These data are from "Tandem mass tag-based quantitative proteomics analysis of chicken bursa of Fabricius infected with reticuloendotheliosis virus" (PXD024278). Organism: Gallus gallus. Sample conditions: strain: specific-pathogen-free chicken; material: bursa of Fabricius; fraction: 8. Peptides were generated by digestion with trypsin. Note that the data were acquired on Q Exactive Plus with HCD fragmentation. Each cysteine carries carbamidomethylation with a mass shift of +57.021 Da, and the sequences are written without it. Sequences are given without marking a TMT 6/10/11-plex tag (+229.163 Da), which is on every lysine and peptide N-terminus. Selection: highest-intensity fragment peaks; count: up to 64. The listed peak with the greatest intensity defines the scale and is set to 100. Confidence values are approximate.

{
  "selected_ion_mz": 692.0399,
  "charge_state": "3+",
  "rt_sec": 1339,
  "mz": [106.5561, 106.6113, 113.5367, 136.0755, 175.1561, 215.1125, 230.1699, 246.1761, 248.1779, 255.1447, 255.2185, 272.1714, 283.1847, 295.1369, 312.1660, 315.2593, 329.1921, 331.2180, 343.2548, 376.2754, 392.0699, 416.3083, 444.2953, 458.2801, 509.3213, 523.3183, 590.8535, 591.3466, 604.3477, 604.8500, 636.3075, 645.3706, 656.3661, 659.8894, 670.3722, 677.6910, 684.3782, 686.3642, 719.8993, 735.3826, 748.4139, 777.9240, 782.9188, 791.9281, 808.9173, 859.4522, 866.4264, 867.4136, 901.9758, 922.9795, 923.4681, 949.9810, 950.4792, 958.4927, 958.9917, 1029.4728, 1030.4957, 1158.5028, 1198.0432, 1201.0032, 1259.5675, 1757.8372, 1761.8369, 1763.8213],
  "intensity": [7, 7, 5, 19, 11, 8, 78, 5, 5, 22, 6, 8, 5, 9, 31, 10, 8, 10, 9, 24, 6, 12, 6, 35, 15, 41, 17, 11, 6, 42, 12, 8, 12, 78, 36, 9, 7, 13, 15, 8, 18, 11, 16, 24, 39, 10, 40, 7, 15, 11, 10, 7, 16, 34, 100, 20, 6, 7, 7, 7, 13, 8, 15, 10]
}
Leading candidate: IDKTEYMVGSYGPR, probability 99%
PTMs: only the fixed ones; Mass error: +0.4 ppm; Share of listed intensity explained: 51%; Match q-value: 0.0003; Observed mass: 2073.098 Da; Stretches of unproven order: T4-E5, P13-R14
Identified fragments: 136.08 -> Y immonium, 230.17 -> intact tag, 255.14 -> y2-NH3, 272.17 -> y2, 312.17 -> y3-NH3, 315.26 -> a1, 329.19 -> y3, 343.25 -> b1, 458.28 -> b2, 523.32 -> b5++, 604.85 -> b6++, 636.31 -> y6, 670.37 -> b7++, 686.36 -> p-NH3+++, 719.90 -> b8++, 735.38 -> y7, 748.41 -> b9++, 782.92 -> b10-H2O++, 791.93 -> b10++, 808.92 -> y12++, 866.43 -> y8, 901.98 -> b12++, 1029.47 -> y9, 1259.57 -> y11